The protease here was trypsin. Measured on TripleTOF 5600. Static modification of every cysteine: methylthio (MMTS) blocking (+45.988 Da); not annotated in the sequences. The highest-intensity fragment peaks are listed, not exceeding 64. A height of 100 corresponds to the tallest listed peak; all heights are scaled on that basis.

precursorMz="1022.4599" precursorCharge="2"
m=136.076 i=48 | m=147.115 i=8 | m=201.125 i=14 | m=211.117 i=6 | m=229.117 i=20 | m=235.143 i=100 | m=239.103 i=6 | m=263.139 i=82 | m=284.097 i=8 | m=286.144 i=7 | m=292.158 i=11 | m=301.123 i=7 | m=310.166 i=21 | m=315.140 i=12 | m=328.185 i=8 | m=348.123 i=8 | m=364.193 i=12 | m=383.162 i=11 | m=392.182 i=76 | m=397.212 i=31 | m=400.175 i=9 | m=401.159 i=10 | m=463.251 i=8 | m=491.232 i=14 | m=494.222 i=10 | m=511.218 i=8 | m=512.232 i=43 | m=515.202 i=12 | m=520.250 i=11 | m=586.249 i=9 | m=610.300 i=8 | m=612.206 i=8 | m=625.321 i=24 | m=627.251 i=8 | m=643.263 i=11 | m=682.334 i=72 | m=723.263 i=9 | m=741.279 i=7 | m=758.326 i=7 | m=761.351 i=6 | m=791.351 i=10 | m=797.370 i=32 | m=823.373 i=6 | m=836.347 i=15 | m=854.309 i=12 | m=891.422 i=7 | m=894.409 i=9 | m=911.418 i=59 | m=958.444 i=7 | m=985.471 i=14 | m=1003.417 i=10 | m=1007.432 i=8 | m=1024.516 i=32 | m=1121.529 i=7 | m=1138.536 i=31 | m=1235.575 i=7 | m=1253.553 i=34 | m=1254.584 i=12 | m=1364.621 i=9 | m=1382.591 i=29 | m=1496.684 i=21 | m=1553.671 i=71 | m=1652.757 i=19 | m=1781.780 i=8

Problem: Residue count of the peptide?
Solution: 18 residues long.

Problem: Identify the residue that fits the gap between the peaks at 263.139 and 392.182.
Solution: Between the peaks lies a gap of 129.043, matching glutamate (E), for which the residue mass is 129.043.

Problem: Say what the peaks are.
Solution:
| m/z | ion |
|---|---|
| 147.115 | y1 |
| 397.212 | y3 |
| 512.232 | y4 |
| 625.321 | y5 |
| 682.334 | y6 |
| 797.370 | y7 |
| 911.418 | y8 |
| 1138.536 | y10 |
| 1253.553 | y11 |
| 1382.591 | y12 |
| 1553.671 | y14 |
| 1652.757 | y15 |
| 1781.780 | y16 |
| 263.139 | b2 |
| 392.182 | b3 |
| 791.351 | b7 |
| 494.222 | y4-H2O |
| 1121.529 | y10-NH3 |
| 1235.575 | y11-H2O |
| 1364.621 | y12-H2O |
| 1003.417 | b9-NH3 |
| 235.143 | a2 |
| 364.193 | a3 |
| 201.125 | int VE-CO |
| 229.117 | int VE |
| 328.185 | int VEV |
| 136.076 | immonium Y |

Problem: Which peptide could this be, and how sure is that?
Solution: YVEVGNEDNLNDGLDSYK, probability 0.99

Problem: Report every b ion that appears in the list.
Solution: b2, b3 and b7.